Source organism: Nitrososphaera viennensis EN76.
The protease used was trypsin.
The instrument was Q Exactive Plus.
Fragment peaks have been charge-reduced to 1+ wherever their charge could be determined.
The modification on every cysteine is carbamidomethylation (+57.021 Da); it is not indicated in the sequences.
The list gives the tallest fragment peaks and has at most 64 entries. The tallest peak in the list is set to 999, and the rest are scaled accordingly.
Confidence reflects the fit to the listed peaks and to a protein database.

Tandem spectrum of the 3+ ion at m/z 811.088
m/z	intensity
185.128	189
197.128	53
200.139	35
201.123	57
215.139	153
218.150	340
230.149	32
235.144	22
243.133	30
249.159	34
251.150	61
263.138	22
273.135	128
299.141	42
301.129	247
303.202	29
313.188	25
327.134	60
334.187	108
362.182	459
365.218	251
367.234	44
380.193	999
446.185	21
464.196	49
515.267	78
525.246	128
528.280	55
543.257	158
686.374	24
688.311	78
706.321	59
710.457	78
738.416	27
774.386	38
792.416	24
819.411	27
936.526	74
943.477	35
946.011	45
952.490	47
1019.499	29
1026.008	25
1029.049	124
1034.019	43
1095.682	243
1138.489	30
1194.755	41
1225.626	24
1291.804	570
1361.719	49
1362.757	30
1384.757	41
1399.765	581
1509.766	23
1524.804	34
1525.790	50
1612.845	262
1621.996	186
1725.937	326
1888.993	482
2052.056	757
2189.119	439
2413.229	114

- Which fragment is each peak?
    218.150 y2 +AK
  365.218 y3 +F
  528.280 y4 +Y
  738.416 y6 +PL
  936.526 y8 +PT
  1612.845 y14
  1725.937 y15 +L
  1888.993 y16 +Y
  2052.056 y17 +Y
  2189.119 y18 +H
  243.133 b2 +EL
  380.193 b3 +H
  543.257 b4 +Y
  706.321 b5 +Y
  819.411 b6 +L
  952.490 b16++
  1034.019 b17++ +Y
  200.139 y2-H2O
  201.123 y2-NH3
  362.182 b3-H2O
  525.246 b4-H2O
  688.311 b5-H2O
  943.477 b16-H2O++
  215.139 a2
  251.150 int(LH)
  273.135 int(HY-CO)
  299.141 int(YY-CO)
  301.129 int(HY)
  327.134 int(YY)
  464.196 int(HYY)

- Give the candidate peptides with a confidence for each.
  ELHYYLTQYAGRPTPLYFAK
Estimated confidence: secure, 99%

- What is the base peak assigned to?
  The peak at m/z 380.193 is b3: the first 3 residues (ELH), charge 1+.

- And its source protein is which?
  Tryptophan synthase beta chain (trpB, A0A060HME6), residues 56 to 75.